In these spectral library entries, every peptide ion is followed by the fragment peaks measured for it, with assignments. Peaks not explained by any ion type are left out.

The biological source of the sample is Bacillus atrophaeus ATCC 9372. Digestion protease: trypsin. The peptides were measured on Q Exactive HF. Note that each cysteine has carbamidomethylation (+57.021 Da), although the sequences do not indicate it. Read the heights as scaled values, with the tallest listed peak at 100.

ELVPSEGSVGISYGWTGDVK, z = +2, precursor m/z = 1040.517
(147.112,18) = y1
(185.091,12) = internal PS
(185.164,8) = internal LV-CO
(213.160,7) = internal LV
(215.139,48) = a2
(225.123,14) = b2-H2O
(243.133,92) = b2
(246.181,25) = y2
(296.122,27) = internal PSE-H2O
(314.136,24) = internal PSE
(342.202,9) = b3
(371.155,17) = internal PSEG
(418.227,13) = y4
(458.184,14) = internal PSEGS
(519.275,33) = y5
(762.372,27) = y7
(869.912,62) = y17 2+
(925.439,33) = y8
(1012.468,87) = y9
(1125.546,20) = y10
(1182.573,100) = y11
(1281.650,27) = y12
(1368.665,11) = y13
(1425.702,32) = y14
(1554.733,13) = y15
(1641.760,16) = y16
(1738.825,68) = y17
Conf.: very strong, 99%

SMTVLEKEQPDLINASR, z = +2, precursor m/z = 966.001
(219.079,16) = b2
(302.118,20) = b3-H2O
(320.128,38) = b3
(342.201,14) = internal VLE
(401.185,38) = b4-H2O
(419.195,22) = b4
(635.833,18) = y11 2+
(673.397,48) = y6
(885.480,100) = y8
(918.455,32) = b8
(956.987,24) = prec-H2O 2+
(1013.532,63) = y9
(1046.502,29) = b9
(1142.572,64) = y10
(1270.654,45) = y11
(1399.700,55) = y12
(1512.780,21) = y13
Conf.: very strong, 99%

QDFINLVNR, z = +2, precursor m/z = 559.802
(84.045,15) = Imm-Q-NH3
(86.097,100) = Imm-L/I
(101.071,8) = a1
(120.081,23) = Imm-F
(175.118,16) = y1
(226.082,9) = b2-H2O
(244.093,8) = b2
(289.160,7) = y2
(388.232,11) = y3
(550.793,19) = prec-H2O 2+
(615.355,31) = y5
(728.439,12) = y6
(875.500,15) = y7
Conf.: very strong, 99%

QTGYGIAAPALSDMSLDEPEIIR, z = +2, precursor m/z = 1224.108
(175.119,5) = y1
(230.113,5) = b2
(242.150,2) = internal GIA
(287.135,3) = b3
(288.202,2) = y2
(379.161,3) = internal TGYG
(401.286,3) = y3
(432.184,2) = b4-H2O
(433.170,8) = b4-NH3
(450.194,3) = b4
(489.205,4) = b5-H2O
(490.191,19) = b5-NH3
(507.216,3) = b5
(592.309,5) = a6
(602.291,7) = b6-H2O
(603.277,16) = b6-NH3
(620.304,3) = b6
(627.381,21) = y5
(663.346,2) = a7
(673.329,9) = b7-H2O
(674.315,16) = b7-NH3
(691.342,5) = b7
(734.381,3) = a8
(738.411,2) = y6-H2O
(744.365,12) = b8-H2O
(756.423,26) = y6
(762.376,7) = b8
(843.421,5) = y15 2+
(871.448,6) = y7
(984.536,4) = y8
(1071.568,8) = y9
(1202.608,12) = y10
(1215.111,9) = prec-H2O 2+
(1317.636,6) = y11
(1404.667,19) = y12
(1517.750,9) = y13
(1588.792,5) = y14
(1667.822,3) = y15-H2O
(1685.837,100) = y15
(1756.878,27) = y16
(1827.923,28) = y17
(1940.999,3) = y18
(1998.024,7) = y19
Conf.: very strong, 99%